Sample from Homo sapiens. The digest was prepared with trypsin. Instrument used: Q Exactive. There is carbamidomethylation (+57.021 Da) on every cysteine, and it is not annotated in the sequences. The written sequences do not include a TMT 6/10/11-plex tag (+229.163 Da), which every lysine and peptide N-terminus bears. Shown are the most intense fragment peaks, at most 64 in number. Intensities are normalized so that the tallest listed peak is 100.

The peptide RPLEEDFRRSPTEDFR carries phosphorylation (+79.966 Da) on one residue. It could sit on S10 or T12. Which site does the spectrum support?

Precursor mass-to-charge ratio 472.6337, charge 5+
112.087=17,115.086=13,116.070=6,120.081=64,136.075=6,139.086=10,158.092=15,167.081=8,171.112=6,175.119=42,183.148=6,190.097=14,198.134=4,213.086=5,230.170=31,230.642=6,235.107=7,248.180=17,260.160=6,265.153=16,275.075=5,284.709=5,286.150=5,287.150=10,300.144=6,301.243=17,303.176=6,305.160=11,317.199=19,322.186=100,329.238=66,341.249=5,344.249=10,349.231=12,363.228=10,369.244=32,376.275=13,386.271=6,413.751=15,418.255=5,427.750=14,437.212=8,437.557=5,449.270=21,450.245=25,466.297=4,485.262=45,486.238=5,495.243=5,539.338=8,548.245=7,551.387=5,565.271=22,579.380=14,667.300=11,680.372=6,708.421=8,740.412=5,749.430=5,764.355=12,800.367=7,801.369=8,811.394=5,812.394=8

It is S10, and not T12, that fits y5 at 667.300 and y6 at 764.355. S10 is the site: RPLEEDFRRS[Phospho]PTEDFR.

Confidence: confident
Assignments: [(175.12, "y1 +R"), (322.19, "y2 +F"), (437.21, "y3 +D"), (667.30, "y5 +TE"), (764.36, "y6 +P"), (386.27, "b1 +R"), (363.23, "b4²⁺ +PLE"), (427.75, "b5²⁺ +E"), (485.26, "b6²⁺ +D"), (158.09, "y1-NH3"), (305.16, "y2-NH3"), (548.25, "y4-H2O"), (495.24, "y8-H3PO4²⁺"), (466.30, "b2-NH3"), (579.38, "b3-NH3"), (708.42, "b4-NH3"), (112.09, "immonium R-NH3"), (120.08, "immonium F"), (230.17, "cleaved tag")]